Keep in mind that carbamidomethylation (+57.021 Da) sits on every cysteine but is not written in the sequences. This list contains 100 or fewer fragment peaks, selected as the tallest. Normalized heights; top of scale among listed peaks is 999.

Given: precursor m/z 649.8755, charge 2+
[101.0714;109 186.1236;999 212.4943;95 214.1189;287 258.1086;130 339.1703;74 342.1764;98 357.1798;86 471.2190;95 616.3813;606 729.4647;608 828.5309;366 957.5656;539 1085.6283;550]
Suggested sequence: NVQEVIGLALSR
Certainty: probable
Molecular formula: C56H99N17O18
Theoretical neutral mass: 1297.7354 Da
Intensity explained: 96%
Cleavages seen: 5 of 11
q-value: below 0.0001
Observed mass: 1297.736 Da
Order taken from the database: N1-V2, G7-R12
Assignments: imm Q 101.07, a2 186.12, b2 214.12, int QE 258.11, b3 342.18, int VQE 357.18, b4 471.22, y6 616.38, y7 729.46, y8 828.53, y9 957.57, y10 1085.63

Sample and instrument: Biological source: Microbacterium sp. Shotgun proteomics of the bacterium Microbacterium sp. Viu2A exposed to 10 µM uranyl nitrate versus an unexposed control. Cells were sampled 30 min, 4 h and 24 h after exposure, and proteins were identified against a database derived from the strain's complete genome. Sample conditions: strain: Viu2A. Digested with trypsin. The measurements were made on Q Exactive HF.